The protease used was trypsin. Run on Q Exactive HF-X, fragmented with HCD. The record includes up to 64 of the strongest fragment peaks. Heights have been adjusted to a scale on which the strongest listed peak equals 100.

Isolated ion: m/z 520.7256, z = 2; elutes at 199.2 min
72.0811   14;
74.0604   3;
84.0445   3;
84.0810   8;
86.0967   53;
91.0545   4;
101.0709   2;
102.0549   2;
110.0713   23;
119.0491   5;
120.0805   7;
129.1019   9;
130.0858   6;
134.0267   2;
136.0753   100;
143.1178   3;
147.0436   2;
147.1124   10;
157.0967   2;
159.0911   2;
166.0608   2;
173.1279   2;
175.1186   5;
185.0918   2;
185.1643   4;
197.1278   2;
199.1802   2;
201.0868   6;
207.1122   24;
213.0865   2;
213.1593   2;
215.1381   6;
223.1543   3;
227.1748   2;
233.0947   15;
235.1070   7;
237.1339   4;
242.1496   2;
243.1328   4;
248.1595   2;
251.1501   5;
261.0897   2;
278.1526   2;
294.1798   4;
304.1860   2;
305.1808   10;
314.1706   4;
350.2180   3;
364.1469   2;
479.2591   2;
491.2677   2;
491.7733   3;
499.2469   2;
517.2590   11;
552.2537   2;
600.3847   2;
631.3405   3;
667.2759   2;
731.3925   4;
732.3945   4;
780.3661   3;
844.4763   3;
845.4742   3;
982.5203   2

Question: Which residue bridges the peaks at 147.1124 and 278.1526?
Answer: A residue mass of 131.0405, that of methionine (M), matches the observed gap of 131.0402.

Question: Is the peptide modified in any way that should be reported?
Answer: Yes, modified as follows: carboxymethylation on C1 and carboxymethylation on C6.

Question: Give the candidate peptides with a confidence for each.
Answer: C[Carboxymethyl]VIDIC[Carboxymethyl]MK
Confidence: 99%

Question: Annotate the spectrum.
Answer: immonium V = 72.0811; immonium K-NH3 = 84.0810; immonium L/I = 86.0967; y1-H2O = 129.1019; y1-NH3 = 130.0858; a1 = 134.0267; y1 = 147.1124; a2 = 233.0947; b2 = 261.0897; y2 = 278.1526; y4 = 552.2537; y5 = 667.2759; y6 = 780.3661

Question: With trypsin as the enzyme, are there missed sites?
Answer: No missed sites.